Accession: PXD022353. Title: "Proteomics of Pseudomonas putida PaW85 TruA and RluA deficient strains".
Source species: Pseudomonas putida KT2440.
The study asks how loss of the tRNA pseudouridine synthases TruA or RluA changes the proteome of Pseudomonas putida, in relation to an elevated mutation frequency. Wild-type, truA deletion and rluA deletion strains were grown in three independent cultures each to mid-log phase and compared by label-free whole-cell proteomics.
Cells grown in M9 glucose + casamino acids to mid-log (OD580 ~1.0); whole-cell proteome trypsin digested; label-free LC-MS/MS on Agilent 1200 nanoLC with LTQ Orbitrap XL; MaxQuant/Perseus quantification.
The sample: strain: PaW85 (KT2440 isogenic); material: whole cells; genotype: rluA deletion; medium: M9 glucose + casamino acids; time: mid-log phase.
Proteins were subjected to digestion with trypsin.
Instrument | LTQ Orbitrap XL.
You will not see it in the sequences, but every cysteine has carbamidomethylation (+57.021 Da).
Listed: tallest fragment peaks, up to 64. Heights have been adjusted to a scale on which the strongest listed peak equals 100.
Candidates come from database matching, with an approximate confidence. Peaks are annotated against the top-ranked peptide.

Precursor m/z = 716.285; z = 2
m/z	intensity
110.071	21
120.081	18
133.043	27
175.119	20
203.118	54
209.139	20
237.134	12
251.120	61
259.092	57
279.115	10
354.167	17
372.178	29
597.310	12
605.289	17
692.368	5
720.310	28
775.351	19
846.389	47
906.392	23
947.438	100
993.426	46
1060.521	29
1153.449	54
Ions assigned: 175.119 y1, 605.289 y5, 720.310 y6, 906.392 y7, 993.426 y8, 1153.449 y9, 279.115 b2, 251.120 a2, 120.081 imm F, 133.043 imm C(cam)
Leading candidate: FMCSWDTEEAR (99%)
Elemental formula: C60H86N16O21S2
Calculated monoisotopic mass: 1430.5595 Da
Intensity explained: 42%
Bonds covered: 6 of 10
Neutral mass: 1430.555 Da
Stretches of unproven order: F1-M2, T7-A10